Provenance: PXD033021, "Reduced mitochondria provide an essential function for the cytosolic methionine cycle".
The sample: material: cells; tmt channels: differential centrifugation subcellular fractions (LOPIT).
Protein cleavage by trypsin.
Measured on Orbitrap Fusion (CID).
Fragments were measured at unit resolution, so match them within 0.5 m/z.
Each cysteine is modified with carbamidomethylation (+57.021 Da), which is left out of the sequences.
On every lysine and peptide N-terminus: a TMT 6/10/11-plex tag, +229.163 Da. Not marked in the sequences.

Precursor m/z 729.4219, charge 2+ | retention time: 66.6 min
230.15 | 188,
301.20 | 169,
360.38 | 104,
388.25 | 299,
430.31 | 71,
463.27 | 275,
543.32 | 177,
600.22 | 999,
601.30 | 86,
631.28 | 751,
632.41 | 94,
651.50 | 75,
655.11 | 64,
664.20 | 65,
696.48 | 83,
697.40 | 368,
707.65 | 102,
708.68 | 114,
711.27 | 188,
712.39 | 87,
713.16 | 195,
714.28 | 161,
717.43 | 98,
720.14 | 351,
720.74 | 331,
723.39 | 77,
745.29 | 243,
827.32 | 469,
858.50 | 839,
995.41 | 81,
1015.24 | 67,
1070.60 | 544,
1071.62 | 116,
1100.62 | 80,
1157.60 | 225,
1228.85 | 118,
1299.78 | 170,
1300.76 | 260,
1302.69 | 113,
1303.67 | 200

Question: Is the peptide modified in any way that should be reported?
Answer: None to report.

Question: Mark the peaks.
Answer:
ion	m/z
b4	600.22
y6	858.50
y4	631.28
y8	1070.60
b6	827.32
precursor-18^2	720.14
b2	388.25
y2	463.27
y5	745.29
y9	1157.60
b1	301.20
y8 iso1	1071.62
y4 iso1	632.41
b4 iso1	601.30
b8	995.41

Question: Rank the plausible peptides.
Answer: ASPDINPASK (0.99)